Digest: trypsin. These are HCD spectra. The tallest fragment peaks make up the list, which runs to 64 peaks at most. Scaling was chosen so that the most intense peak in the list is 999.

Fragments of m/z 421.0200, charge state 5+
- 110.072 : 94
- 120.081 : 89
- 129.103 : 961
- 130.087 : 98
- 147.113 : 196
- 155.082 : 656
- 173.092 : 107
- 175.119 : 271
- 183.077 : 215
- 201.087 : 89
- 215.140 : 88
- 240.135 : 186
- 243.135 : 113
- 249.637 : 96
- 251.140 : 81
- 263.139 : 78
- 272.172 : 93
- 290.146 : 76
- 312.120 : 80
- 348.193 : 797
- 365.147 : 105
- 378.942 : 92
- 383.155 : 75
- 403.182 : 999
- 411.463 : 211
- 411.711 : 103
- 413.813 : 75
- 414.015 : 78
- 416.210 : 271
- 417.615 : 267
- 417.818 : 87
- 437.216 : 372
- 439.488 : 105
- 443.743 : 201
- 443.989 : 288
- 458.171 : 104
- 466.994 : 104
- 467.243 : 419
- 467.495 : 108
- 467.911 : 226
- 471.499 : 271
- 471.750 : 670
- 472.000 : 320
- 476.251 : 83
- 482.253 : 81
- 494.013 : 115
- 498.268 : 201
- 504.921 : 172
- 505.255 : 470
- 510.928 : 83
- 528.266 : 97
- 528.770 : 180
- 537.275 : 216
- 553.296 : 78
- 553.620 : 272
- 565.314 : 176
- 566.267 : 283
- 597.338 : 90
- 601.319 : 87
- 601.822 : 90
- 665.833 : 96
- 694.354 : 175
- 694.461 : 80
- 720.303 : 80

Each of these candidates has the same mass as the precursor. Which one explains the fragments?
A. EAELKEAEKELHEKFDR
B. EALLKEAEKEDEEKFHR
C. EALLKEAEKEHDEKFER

A = EAELKEAEKELHEKFDR. Count the b and y ions that match: 13 for A, 2 for B and 2 for C.

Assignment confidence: very high, 99%
Matched peaks: 110.072: imm. H; 120.081: imm. F; 173.092: a2; 175.119: y1; 183.077: b2-H2O; 201.087: b2; 290.146: y2; 312.120: b3-H2O; 416.210: y6++; 417.615: p-NH3^5; 417.818: p-NH3^5 isotope; 437.216: y3; 467.911: y11+++; 510.928: y12+++; 528.266: y8-H2O++; 537.275: y8++; 553.296: b5-H2O; 553.620: y13+++; 565.314: y4; 601.319: y9++; 601.822: y9++ isotope; 665.833: y10++; 694.354: y5